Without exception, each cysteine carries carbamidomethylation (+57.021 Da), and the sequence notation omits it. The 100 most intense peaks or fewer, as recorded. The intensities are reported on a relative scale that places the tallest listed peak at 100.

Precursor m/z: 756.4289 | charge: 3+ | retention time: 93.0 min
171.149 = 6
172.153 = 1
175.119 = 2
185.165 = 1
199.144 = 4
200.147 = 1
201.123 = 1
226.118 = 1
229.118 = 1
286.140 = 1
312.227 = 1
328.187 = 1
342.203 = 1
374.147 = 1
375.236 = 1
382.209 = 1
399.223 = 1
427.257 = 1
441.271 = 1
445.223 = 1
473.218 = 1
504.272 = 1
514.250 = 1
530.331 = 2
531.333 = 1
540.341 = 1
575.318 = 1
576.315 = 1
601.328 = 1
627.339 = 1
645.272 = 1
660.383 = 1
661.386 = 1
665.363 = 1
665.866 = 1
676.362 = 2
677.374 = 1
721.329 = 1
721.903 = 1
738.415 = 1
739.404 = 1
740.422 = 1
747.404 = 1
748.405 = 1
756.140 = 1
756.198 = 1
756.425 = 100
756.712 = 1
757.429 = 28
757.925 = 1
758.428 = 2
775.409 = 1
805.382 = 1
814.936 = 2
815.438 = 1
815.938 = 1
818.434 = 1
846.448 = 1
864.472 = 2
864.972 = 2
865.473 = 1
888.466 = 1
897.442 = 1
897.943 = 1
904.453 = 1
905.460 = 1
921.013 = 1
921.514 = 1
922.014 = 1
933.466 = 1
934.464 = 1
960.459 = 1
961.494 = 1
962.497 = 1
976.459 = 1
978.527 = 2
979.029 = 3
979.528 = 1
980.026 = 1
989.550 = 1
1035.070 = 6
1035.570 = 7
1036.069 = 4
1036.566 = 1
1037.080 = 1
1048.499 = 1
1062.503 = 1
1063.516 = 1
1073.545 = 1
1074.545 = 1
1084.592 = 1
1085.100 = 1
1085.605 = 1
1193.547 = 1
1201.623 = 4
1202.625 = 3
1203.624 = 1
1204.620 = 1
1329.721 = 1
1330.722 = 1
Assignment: VVLDLVDAIKPDTIDWSLVR - 99%
Monoisotopic mass: 2266.2573 Da | Explained intensity: 74% | Bonds covered: 13 of 19 | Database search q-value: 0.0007 | Source protein: Plst-1 (WBGene00117179, A0A2A6BI66) | Order not fixed by the main ion series: D7-A8, P11-D12, T13-I14, W16-V19
Ions assigned: 175.119 y1; 660.383 y5; 775.409 y6; 989.550 y8; 1201.623 y10; 1329.721 y11; 665.363 y11^2+; 721.903 y12^2+; 814.936 y14^2+; 864.472 y15^2+; 921.013 y16^2+; 978.527 y17^2+; 1035.070 y18^2+; 1084.592 y19^2+; 199.144 b2; 312.227 b3; 427.257 b4; 540.341 b5; 738.415 b14-NH3^2+; 171.149 a2; 756.425 parent^3+; 201.123 internal-SL; 229.118 internal-LD; 286.140 internal-VDA; 328.187 internal-VLD; 342.203 internal-LDL; 399.223 internal-LVDA; 441.271 internal-VLDL; 172.153 a2 isotope; 200.147 b2 isotope; 661.386 y5 isotope; 665.866 y11^2+ isotope; 815.438 y14^2+ isotope; 815.938 y14^2+ 2nd isotope; 864.972 y15^2+ isotope; 865.473 y15^2+ 2nd isotope; 921.514 y16^2+ isotope; 922.014 y16^2+ 2nd isotope; 979.029 y17^2+ isotope; 979.528 y17^2+ 2nd isotope; 980.026 y17^2+ 3rd isotope; 1035.570 y18^2+ isotope; 1036.069 y18^2+ 2nd isotope; 1036.566 y18^2+ 3rd isotope; 1085.100 y19^2+ isotope; 1085.605 y19^2+ 2nd isotope; 1202.625 y10 isotope; 1203.624 y10 2nd isotope; 1204.620 y10 3rd isotope; 1330.722 y11 isotope

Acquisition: Organisms in this study: Caenorhabditis briggsae and Pristionchus pacificus. Sample conditions: material: whole animals (gravid adults); genotype: wild type; treatment: IgG control (rabbit IgG); time: adult; extract: immunoprecipitation. The digestion used trypsin. The fragmentation method was HCD, and the measurements were made on Q Exactive Plus.